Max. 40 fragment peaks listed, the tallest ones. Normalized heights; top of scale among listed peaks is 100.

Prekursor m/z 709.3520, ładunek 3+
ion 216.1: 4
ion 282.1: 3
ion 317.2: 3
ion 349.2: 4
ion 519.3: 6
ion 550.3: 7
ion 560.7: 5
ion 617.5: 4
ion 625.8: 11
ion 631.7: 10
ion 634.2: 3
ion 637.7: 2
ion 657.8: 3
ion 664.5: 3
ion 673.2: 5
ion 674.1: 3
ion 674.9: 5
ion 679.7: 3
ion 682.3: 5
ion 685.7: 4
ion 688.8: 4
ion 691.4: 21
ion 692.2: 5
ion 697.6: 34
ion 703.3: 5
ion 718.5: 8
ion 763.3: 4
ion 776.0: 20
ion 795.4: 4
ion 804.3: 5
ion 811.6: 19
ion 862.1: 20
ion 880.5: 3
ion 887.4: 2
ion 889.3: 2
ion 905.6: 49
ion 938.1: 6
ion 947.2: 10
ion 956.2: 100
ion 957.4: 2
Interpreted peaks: {"y3": 349.2, "y5": 519.3, "y6": 634.2, "y7": 763.3, "y11^2": 718.5, "y12^2": 776.0, "y13^2": 811.6, "y14^2": 862.1, "y15^2": 905.6, "y16^2": 956.2, "b2": 216.1, "b3": 317.2, "b7": 691.4, "b11^2": 682.3, "b13^2": 804.3, "y16-H2O^2": 947.2, "y16-H2O^3": 631.7, "b7 isotope": 692.2}
Proposed peptide: SQTSTADSDLK(+229.16)EDGISSR - 0.99
Modified residues: a TMT 6/10/11-plex tag on K11
Formula: C82[13C]4H145N24[15N]O37
Theoretical neutral mass: 2125.0338 Da
Precursor error: +0.2 ppm
Explained intensity: 71%
Bonds covered: 10 of 17
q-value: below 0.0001
Source protein: MAP/microtubule affinity-regulating kinase 3 (MARK3, P27448)
Position in protein: 436-453
Species: Homo sapiens
Neutral mass: 2125.034 Da
Residues the ladder does not order: S1-Q2, S8-K11, G14-I15, S16-R18

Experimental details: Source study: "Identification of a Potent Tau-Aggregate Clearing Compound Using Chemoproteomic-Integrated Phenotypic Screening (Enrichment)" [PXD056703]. Sample: Homo sapiens. Sample details: strain: SH-SY5Y; material: cell lysate; extract: streptavidin enrichment of probe-labelled proteins. The enzyme used for digestion was trypsin. Precursors were fragmented using CID; instrument: Orbitrap Fusion Lumos. Fragment m/z values are accurate only to about 0.5.